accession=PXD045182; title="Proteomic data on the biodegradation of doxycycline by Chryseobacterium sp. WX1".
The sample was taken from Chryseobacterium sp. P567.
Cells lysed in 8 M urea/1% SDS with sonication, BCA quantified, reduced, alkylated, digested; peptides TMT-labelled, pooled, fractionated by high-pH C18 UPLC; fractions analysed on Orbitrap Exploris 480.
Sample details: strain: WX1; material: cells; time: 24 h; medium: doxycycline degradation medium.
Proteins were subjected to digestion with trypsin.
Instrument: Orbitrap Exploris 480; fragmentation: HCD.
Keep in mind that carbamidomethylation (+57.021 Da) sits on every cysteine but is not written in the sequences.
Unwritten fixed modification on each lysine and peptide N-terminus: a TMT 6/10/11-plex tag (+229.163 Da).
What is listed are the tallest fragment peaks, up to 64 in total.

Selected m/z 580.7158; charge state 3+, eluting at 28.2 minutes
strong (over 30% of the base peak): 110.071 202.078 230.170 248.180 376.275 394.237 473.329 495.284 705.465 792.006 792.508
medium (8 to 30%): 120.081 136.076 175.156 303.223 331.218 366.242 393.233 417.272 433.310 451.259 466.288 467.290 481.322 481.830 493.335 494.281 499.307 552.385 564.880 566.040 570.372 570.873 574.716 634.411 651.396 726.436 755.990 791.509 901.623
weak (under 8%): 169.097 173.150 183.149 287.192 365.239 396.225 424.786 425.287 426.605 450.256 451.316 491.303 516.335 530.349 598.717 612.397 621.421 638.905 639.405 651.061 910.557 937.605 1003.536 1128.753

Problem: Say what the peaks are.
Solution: 376.275 y1+ +K; 473.329 y2+ +P; 901.623 y4+ +AK; 451.316 y4++; 1128.753 y6+ +NI; 564.880 y6++; 621.421 y7++ +I; 705.465 y9++ +PA; 331.218 b1+ +T; 499.307 b3+ +PA; 612.397 b4+ +I; 726.436 b5+ +N; 910.557 b7+ +IA; 634.411 b8++ +K; 303.223 a1+; 574.716 precursor-H2O+++; 396.225 internal-PAIN; 230.170 tag ion

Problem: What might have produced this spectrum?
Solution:
- TPAINIAKPK [confident, 99%]